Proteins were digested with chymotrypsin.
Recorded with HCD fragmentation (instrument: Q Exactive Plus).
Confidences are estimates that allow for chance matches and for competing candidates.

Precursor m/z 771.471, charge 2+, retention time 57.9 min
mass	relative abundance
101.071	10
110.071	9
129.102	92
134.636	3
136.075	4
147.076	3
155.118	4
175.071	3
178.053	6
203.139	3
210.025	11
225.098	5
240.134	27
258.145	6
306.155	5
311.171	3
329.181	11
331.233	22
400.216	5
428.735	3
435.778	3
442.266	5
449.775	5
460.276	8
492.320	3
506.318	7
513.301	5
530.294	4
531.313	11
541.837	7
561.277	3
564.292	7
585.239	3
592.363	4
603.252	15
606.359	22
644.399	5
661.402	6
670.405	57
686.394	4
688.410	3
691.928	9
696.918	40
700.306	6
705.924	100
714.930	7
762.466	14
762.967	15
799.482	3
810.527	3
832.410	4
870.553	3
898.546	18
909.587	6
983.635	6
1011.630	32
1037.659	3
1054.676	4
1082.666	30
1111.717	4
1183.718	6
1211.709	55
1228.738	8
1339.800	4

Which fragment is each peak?
Imm-Q = 101.071; a2 = 147.076; b2 = 175.071; y2 = 203.139; internal EK-H2O = 240.134; internal EK = 258.145; internal AEK-H2O = 311.171; internal AEK = 329.181; y3 = 331.233; internal AEKA = 400.216; y4-H2O = 442.266; b8^2+ = 449.775; y4 = 460.276; b9^2+ = 506.318; y5-H2O = 513.301; b5 = 530.294; y5 = 531.313; b10^2+ = 541.837; b11^2+ = 606.359; y6 = 644.399; b12-H2O^2+ = 661.402; b12^2+ = 670.405; b6 = 686.394; b13-H2O^2+ = 696.918; b13^2+ = 705.924; precursor-H2O^2+ = 762.466; precursor-H2O^2+ 13C = 762.967; b7 = 799.482; a8 = 870.553; b8 = 898.546; a9 = 983.635; b9 = 1011.630; a10 = 1054.676; b10 = 1082.666; y10 = 1111.717; a11 = 1183.718; b11 = 1211.709; b12 = 1339.800

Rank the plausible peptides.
{"SSQKVRLVIAEKAL": 0.99}

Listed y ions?
y2, y3, y4, y5, y6 and y10.

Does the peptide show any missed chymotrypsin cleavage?
1, after L7.

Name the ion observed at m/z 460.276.
The annotation at m/z 460.276 is y4, which stands for the last 4 residues (EKAL), charge 1+.